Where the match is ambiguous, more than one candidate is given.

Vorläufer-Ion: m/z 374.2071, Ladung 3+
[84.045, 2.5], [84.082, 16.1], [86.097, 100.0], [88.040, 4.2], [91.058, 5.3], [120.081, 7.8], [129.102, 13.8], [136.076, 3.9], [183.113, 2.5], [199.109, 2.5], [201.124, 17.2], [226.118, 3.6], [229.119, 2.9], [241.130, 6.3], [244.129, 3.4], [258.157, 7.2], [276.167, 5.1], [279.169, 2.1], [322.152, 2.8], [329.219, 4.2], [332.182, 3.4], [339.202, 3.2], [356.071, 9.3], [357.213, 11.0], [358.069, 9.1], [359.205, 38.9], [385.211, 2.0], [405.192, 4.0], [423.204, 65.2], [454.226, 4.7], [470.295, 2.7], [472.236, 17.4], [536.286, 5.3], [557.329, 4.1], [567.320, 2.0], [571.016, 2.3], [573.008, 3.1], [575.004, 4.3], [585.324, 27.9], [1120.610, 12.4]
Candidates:
- DLKDLITRM[Oxidation] (firm, 99%)
Formula: C47H85N13O16S; Precursor mass error: +3.3 ppm; Share of listed intensity explained: 80%; Protein match: Calcium/calmodulin-dependent protein kinase kinase 2 (CAMKK2, Q96RR4); Location: 418-426; Precursor neutral mass: 1119.599 Da; Order not fixed by the main ion series: D1-L2, R8-M9
Matched peaks:
322.152 → y2
423.204 → y3
536.286 → y4
229.119 → b2
357.213 → b3
472.236 → b4
585.324 → b5
258.157 → y2-CH4SO
359.205 → y3-CH4SO
405.192 → y3-H2O
339.202 → b3-H2O
454.226 → b4-H2O
567.320 → b5-H2O
88.040 → a1
201.124 → a2
329.219 → a3
557.329 → a5
1120.610 → precursor
244.129 → internal KD
470.295 → internal LKDL
84.082 → immonium K-NH3
86.097 → immonium L/I

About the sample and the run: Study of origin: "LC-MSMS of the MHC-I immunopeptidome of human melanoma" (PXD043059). Origin (species): Homo sapiens. Conditions of this sample: extract: MHC class I immunoprecipitated peptides. The experiment did not involve protease digestion of the sample. Instrument used: orbitrap.